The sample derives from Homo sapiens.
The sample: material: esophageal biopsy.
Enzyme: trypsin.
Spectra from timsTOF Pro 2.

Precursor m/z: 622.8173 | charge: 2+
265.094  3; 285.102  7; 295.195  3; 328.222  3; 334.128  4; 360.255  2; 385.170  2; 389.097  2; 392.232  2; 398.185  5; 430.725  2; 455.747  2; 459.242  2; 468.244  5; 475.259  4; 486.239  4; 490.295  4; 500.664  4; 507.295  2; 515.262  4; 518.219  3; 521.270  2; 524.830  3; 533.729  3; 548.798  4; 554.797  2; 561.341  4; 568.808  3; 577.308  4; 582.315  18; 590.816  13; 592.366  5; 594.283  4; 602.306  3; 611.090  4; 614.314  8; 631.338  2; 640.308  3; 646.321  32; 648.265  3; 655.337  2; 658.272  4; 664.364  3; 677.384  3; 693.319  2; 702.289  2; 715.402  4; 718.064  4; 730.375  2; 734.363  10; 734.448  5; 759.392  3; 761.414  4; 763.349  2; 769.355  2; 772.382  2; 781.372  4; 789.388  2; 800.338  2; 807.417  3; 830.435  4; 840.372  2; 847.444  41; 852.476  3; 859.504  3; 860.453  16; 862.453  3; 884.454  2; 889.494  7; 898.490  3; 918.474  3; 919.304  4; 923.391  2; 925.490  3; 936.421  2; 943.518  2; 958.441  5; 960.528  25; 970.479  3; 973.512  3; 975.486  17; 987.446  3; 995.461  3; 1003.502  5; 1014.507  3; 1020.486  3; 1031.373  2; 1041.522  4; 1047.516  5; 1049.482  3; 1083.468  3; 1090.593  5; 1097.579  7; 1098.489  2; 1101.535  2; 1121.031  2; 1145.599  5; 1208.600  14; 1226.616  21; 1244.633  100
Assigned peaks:
734.36 → y6
847.44 → y7
960.53 → y8
1097.58 → y9
285.10 → b2
398.19 → b3
640.31 → b5
769.36 → b6
830.44 → y7-17
943.52 → y8-17
590.82 → prec-64(2+)
614.31 → prec-17(2+)
Candidates:
1. M(ox)HLLEETTVR	99%
Matched intensity: 21%; Protein: Tenascin-X (TNXB, P22105); Residues: 757-766; Organism: Homo sapiens; Residues whose order the peaks leave open: T7-R10